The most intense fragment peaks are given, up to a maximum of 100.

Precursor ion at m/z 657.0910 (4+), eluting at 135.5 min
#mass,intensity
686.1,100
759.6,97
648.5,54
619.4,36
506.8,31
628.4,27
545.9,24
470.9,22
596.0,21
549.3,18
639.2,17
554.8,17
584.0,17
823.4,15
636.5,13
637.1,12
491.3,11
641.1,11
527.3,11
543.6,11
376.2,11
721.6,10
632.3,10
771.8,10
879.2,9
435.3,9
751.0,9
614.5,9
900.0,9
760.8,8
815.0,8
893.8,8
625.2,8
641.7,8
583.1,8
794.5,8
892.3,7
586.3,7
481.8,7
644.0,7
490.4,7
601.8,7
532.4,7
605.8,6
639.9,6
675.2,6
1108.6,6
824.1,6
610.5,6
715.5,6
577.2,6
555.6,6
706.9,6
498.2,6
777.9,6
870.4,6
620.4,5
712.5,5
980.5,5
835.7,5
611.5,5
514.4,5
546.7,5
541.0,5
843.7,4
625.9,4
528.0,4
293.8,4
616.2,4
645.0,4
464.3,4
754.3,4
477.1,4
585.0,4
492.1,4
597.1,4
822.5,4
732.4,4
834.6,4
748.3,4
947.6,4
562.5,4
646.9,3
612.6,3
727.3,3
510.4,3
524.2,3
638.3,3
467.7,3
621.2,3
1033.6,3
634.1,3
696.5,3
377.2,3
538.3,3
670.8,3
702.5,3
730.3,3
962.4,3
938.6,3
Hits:
1. LNHVGDWGTQFGM[Oxidation]LIAHLQDK[TMT6plex] (very strong, 99%)
Formula: C115[13C]4H182N31[15N]O33S
Calculated monoisotopic mass: 2624.3372 Da
Mass error: -0.9 ppm
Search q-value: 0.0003
Source protein: Arginine--tRNA ligase, cytoplasmic (RARS1, P54136)
Residues: 235-255
Species: Homo sapiens
Measured neutral mass: 2624.335 Da
Order not shown by the fragments: L1-V4, G5-D6, W7-T9, G12-M13
Peak assignments: y1 376.2, y1 M+1 377.2, y5^2+ 435.3, b4 464.3, y6^2+ 470.9, y2 491.3, y2 M+1 492.1, y11^3+ 506.8, y7^2+ 527.3, b10-H2O^2+ 545.9, y12^3+ 549.3, b10^2+ 554.8, y8^2+ 584.0, y3 619.4, y3 M+1 620.4, b11^2+ 628.4, b17^3+ 632.3, b6 636.5, y10^2+ 686.1, y17^3+ or b13-H2O^2+ 721.6, y4 732.4, y11^2+ 759.6, y12^2+ 823.4, b16^2+ or b8 879.2, b9 980.5, b10 1108.6

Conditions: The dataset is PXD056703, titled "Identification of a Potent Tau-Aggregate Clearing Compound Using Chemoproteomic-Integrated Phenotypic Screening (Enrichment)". Source organism: Homo sapiens. Enzyme used for proteolysis: trypsin. Spectra were recorded on Orbitrap Fusion Lumos using CID fragmentation. MS2 resolution: low (0.5 m/z tolerance).